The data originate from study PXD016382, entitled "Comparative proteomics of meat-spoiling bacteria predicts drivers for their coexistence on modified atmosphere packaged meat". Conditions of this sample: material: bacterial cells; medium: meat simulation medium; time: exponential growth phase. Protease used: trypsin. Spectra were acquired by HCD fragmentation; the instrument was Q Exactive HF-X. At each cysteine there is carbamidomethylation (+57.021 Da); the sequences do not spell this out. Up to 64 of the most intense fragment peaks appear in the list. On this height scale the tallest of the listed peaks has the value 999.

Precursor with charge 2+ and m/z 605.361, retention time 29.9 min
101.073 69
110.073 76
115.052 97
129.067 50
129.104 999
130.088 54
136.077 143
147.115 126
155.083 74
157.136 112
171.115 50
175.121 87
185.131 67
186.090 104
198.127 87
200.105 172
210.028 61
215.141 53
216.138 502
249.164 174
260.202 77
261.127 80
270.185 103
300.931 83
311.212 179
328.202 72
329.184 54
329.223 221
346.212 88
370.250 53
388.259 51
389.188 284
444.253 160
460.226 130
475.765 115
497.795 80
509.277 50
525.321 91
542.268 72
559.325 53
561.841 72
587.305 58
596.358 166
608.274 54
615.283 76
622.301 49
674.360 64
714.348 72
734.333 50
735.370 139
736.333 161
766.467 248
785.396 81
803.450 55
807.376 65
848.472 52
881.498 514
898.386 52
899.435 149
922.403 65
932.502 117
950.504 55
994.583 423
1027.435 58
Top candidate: SKLN(deam)GLAHQIK 99%
Modifications: deamidation on N4
Calculated monoisotopic mass: 1208.6877 Da
Backbone bonds with an ion: 9 of 10
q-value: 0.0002
Peak assignments: 147.115 y1; 260.202 y2; 388.259 y3; 525.321 y4; 596.358 y5; 766.467 y7; 881.498 y8; 994.583 y9; 497.795 y9^2; 561.841 y10^2; 216.138 b2; 329.223 b3; 444.253 b4; 475.765 b9^2; 129.104 y1-H2O; 130.088 y1-NH3; 370.250 y3-H2O; 198.127 b2-H2O; 311.212 b3-H2O; 932.502 b9-H2O; 157.136 int(LA-CO); 171.115 int(GL); 185.131 int(LA); 101.073 immonium Q; 110.073 immonium H